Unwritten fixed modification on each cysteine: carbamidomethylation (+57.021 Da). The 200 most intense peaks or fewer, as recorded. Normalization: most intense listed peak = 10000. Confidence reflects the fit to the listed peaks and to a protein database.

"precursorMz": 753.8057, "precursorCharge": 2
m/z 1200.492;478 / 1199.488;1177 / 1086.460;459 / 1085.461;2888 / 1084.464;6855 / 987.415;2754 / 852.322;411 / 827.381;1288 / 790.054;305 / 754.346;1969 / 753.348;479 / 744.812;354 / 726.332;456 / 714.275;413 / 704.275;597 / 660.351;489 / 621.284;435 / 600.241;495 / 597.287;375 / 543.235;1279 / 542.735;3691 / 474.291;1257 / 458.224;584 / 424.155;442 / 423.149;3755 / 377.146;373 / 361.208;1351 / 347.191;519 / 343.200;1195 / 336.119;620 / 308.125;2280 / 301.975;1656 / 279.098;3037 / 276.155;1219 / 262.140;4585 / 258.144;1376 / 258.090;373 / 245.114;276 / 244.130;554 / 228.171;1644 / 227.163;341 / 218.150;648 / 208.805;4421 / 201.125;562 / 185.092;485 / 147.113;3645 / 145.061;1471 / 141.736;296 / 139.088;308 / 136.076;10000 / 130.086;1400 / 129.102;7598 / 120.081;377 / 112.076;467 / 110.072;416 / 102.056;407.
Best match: SGYDPCTESYAEK, probability 0.99
PTMs: only the fixed ones
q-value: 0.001
Observed mass: 1505.597 Da
Order not fixed by the main ion series: S1-G2, S9-Y10
Interpreted peaks: 102.056 -> imm E | 129.102 -> y1-H2O | 130.086 -> y1-NH3 | 136.076 -> imm Y | 145.061 -> b2 | 147.113 -> y1 | 258.090 -> int(PC) | 258.144 -> y2-H2O | 276.155 -> y2 | 279.098 -> int(YD) | 308.125 -> b3 | 336.119 -> int(GYD) | 347.191 -> y3 | 423.149 -> b4 | 424.155 -> b4 13C | 542.735 -> y9++ | 543.235 -> y9++ 13C | 597.287 -> y5 | 600.241 -> y10++ | 726.332 -> y6 | 827.381 -> y7 | 987.415 -> y8 | 1084.464 -> y9 | 1085.461 -> y9 13C | 1086.460 -> y9 13C2 | 1199.488 -> y10 | 1200.492 -> y10 13C

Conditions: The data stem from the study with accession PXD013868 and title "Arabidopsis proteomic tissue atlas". The specimen is from Arabidopsis thaliana. Sample conditions: strain: Columbia-0; genotype: wild type. Protease: trypsin. The spectra come from Q Exactive HF, and fragmentation was by HCD.